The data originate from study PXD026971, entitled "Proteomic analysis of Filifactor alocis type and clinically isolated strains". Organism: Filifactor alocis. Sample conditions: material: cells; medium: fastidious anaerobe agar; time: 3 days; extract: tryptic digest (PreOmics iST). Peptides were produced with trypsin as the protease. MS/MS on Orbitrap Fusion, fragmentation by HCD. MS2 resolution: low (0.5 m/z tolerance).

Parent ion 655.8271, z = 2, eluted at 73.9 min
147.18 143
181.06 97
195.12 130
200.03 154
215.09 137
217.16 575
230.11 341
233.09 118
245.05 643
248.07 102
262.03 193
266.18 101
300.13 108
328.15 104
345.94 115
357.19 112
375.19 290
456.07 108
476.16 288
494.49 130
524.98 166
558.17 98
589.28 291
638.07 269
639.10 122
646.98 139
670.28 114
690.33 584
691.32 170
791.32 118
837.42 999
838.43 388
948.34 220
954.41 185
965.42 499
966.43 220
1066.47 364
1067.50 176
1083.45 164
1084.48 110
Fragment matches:
147.18 → y1
262.03 → y2
375.19 → y3
476.16 → y4
589.28 → y5
690.33 → y6
837.42 → y7
965.42 → y8
1066.47 → y9
245.05 → b2
357.19 → y3-H2O
328.15 → b3-H2O
456.07 → b4-H2O
217.16 → a2
345.94 → b3 or y6++
646.98 → p-H2O++
691.32 → y6 isotope
838.43 → y7 isotope
966.43 → y8 isotope
1067.50 → y9 isotope
Peptide call: DETQFTLTLDK
Match confidence: very strong
Modifications: none
Formula: C57H91N13O22
Precursor error: -0.4 ppm
Share of listed intensity explained: 68%
Bond coverage: 9 of 10
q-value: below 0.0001
Protein: Uncharacterized protein (HMPREF0389_01339, D6GTA1)
Protein's organism: Filifactor alocis
Residues whose order the peaks leave open: D1-E2